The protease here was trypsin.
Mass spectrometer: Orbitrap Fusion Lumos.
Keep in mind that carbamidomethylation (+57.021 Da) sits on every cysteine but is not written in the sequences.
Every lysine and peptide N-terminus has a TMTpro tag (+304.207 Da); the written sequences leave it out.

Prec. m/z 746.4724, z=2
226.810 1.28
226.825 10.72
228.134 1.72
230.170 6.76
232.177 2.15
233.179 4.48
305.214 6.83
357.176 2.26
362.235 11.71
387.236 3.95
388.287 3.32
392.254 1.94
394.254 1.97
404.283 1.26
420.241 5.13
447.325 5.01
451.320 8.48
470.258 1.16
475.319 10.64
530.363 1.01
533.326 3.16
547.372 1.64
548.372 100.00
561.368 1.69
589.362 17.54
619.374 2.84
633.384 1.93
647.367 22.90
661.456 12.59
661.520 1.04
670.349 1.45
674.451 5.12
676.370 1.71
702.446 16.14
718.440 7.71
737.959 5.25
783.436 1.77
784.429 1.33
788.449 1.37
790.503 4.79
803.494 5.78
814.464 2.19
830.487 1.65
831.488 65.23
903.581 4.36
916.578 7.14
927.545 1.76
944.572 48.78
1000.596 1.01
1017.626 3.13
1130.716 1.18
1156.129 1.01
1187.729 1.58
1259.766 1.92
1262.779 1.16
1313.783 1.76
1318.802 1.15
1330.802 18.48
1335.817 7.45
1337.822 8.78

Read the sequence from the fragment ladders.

Taking the precursor at m/z 746.4724 with its charge of 2+, we get a neutral mass of 1490.930 Da.

In the y series, reading runs from the C-terminus and begins at water plus a proton (19.018):
y1 451.320: +432.302 = K(+304.21)
y2 548.372: +97.052 = P
y3 661.456: +113.084 = L/I
y4 790.503: +129.047 = E
y5 903.581: +113.078 = L/I
y6 1017.626: +114.045 = N
y7 1130.716: +113.090 = L/I
Subtracting the last y ion from MH+: 361.22 = G with the terminal +304.21

b-ion ladder, read starting at the N-terminus, from a single proton (1.007):
b1 362.235: +361.228 = G with the terminal +304.21
b2 475.319: +113.084 = L/I
b3 589.362: +114.043 = N
b4 702.446: +113.084 = L/I
b5 831.488: +129.042 = E
b6 944.572: +113.084 = L/I
Last b ion to whole peptide (MH+, less water): 529.35 = tentatively K(+304.21) + P, order unknown

The peptide matched here is GINLEIPK; its mass is calculated as 1490.932 Da. The steps do not tell L from I, so the letters chosen there are not shown by the ladders.

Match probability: 99%
Ion assignments: 548.372 = y2 | 831.488 = b5 | 944.572 = b6 | 589.362 = b3 | 702.446 = b4 | 661.456 = y3 | 362.235 = b1 | 475.319 = b2 | 451.320 = y1 | 916.578 = a6 | 305.214 = whole tag | 803.494 = a5 | 737.959 = parent-NH3++ | 674.451 = a4 | 447.325 = a2 | 790.503 = y4 | 903.581 = y5 | 387.236 = y4-NH3++ | 1017.626 = y6 | 357.176 = internal NLE | 814.464 = b5-NH3 | 927.545 = b6-NH3 | 228.134 = internal IN | 561.368 = a3 | 1130.716 = y7 | 470.258 = internal INLE | 1000.596 = y6-NH3 | 530.363 = y2-H2O